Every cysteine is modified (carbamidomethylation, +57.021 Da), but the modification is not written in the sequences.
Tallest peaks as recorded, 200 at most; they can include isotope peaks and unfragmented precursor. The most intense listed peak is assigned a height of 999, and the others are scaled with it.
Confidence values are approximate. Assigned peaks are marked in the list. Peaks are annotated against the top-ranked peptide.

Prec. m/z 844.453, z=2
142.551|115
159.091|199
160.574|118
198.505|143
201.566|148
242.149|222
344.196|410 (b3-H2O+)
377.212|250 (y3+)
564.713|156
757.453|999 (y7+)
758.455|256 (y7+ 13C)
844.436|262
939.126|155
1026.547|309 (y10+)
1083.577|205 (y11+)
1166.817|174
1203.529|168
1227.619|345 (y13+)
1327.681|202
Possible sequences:
1. ITFVGSGPGDPGLLTTR (very likely)
Mods: none | Molecular formula: C75H122N20O24 | Bond coverage: 5 of 16 | Observed mass: 1686.891 Da

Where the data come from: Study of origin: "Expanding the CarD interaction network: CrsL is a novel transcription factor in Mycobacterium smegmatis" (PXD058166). The specimen is from Mycolicibacterium smegmatis. FLAG pull-downs were used to find interaction partners of the essential transcription factor CarD and of ApeB in Mycobacterium smegmatis. Eluates from CarD-FLAG, ApeB-FLAG and untagged wild-type strains were analysed at exponential and stationary growth phase, one run each. Experimental condition: material: cells; genotype: ApeB-FLAG; treatment: anhydrotetracycline induction; dose: 10 ng/mL anhydrotetracycline; time: stationary phase (24 h); medium: Middlebrook 7H9 with 0.2% glycerol and 0.05% Tween 80; extract: anti-FLAG immunoprecipitation eluate. The peptides come from proteins digested with trypsin. The instrument in this experiment was Orbitrap Fusion Lumos; ions were fragmented by HCD.